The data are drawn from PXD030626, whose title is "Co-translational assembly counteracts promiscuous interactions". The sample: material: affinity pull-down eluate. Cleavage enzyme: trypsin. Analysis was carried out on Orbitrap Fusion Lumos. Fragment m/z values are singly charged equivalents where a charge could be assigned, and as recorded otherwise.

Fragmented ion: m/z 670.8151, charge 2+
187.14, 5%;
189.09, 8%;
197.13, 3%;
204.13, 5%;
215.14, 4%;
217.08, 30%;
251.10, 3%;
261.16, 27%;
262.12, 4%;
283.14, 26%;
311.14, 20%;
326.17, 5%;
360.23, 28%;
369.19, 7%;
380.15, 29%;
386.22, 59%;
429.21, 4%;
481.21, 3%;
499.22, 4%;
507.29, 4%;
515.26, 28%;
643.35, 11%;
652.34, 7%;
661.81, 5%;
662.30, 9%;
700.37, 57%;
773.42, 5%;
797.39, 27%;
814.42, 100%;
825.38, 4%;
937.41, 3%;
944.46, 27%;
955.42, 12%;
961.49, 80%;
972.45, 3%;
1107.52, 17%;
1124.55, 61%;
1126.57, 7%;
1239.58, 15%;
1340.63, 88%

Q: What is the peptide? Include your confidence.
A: TDYFNGKEPNR (prob. 99%)

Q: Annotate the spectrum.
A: a2 (189.09), b2 (217.08), internal-FN (262.12), internal-YF-28 (283.14), internal-YF (311.14), y3-17 (369.19), b3 (380.15), y3 (386.22), internal-NGKE (429.21), y4 (515.26), y5 (643.35), p-18(2+) (661.81), p-17(2+) (662.30), y6 (700.37), y7-17 (797.39), y7 (814.42), b8-18 (937.41), y8-17 (944.46), b8 (955.42), y8 (961.49), y9-17 (1107.52), y9 (1124.55), y10 (1239.58), p (1340.63)

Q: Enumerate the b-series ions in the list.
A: b2, b3 and b8.

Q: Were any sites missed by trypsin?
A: 1 found, after K7.

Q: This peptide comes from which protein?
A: Heat shock protein SSA1 (SSA1, P10591), residues 348 to 358; it is shared, with other genes numbering 1.

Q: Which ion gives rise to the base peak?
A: You are looking at y7 at m/z 814.42, which corresponds to the last 7 residues (NGKEPNR), charge 1+.